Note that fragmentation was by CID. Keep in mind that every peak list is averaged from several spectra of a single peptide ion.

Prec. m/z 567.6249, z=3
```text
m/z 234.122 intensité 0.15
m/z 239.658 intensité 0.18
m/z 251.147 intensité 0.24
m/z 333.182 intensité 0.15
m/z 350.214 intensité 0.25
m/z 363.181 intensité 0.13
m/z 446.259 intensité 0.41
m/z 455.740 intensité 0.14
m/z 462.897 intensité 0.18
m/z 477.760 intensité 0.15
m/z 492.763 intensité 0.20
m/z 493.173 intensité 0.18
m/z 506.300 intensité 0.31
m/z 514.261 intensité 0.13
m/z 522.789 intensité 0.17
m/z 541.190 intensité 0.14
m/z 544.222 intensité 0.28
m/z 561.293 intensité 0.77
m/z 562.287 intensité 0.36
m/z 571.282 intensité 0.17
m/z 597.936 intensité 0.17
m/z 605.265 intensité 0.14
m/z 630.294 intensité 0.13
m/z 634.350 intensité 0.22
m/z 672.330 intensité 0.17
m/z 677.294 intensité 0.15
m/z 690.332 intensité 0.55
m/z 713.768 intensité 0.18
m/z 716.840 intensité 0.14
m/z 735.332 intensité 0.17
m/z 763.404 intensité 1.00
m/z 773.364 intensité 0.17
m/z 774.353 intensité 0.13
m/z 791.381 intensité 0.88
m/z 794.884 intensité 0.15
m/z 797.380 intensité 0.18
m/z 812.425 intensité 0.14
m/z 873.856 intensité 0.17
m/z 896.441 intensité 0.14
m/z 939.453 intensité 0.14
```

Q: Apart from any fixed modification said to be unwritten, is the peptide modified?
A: No, none to report.

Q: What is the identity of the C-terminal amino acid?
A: Arginine, R.

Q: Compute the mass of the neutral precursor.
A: Taking the proton mass 1.00728 off the m/z and then multiplying by 3 gives 1699.853 Da.

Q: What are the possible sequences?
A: IHVGVQEFTEDISAR
Conf.: secure, 99%

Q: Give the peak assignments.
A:
251.147,b2
333.182,y3
350.214,b3
446.259,y4
455.740,b8++
506.300,b5
561.293,y5
562.287,y5 iso1
634.350,b6
672.330,y6-H2O
690.332,y6
716.840,y13-H2O++
763.404,b7
773.364,y7-H2O
774.353,y7-NH3
791.381,y7

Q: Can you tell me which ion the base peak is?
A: At m/z 763.404 the ion is b7, which denotes the first 7 residues (IHVGVQE), charge 1+.

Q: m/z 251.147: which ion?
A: The ion b2 accounts for m/z 251.147: the first 2 residues (IH), charge 1+.

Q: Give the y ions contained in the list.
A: y3, y4, y5, y6 and y7.